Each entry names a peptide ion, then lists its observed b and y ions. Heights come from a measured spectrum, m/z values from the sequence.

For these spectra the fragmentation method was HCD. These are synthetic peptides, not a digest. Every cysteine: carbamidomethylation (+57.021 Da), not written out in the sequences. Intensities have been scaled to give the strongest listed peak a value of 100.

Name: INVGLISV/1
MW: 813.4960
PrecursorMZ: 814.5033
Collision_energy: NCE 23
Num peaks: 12
205.118 2 y2
228.134 6 b2
318.202 4 y3
327.203 5 b3
384.224 33 b4
431.286 3 y4
488.308 7 y5
497.308 100 b5
587.376 19 y6
610.392 96 b6
697.424 23 b7
701.419 2 y7

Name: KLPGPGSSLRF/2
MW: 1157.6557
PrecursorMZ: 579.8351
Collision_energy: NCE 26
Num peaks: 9
242.186 11 b2
382.208 8 y7(2+)
410.719 2 y8(2+)
459.246 100 y9(2+)
515.788 14 y10(2+)
763.410 4 y7
820.431 4 y8
917.484 41 y9
1030.568 2 y10

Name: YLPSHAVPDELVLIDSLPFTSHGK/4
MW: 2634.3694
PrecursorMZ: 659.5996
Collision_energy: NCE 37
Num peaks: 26
204.134 7 y2
277.155 16 b2
341.193 24 y3
387.201 23 y7(2+)
428.225 16 y4
443.743 1 y8(2+)
529.273 20 y5
544.772 1 y10(2+)
555.267 10 b10(2+)
598.298 3 b5
601.314 1 y11(2+)
611.809 6 b11(2+)
661.343 2 b12(2+)
669.336 11 b6
676.341 13 y6
768.404 23 b7
773.394 100 y7
886.478 6 y8
973.510 10 y9
980.484 2 b9
1088.537 19 y10
1109.526 12 b10
1201.621 10 y11
1222.610 7 b11
1314.705 5 y12
1321.679 3 b12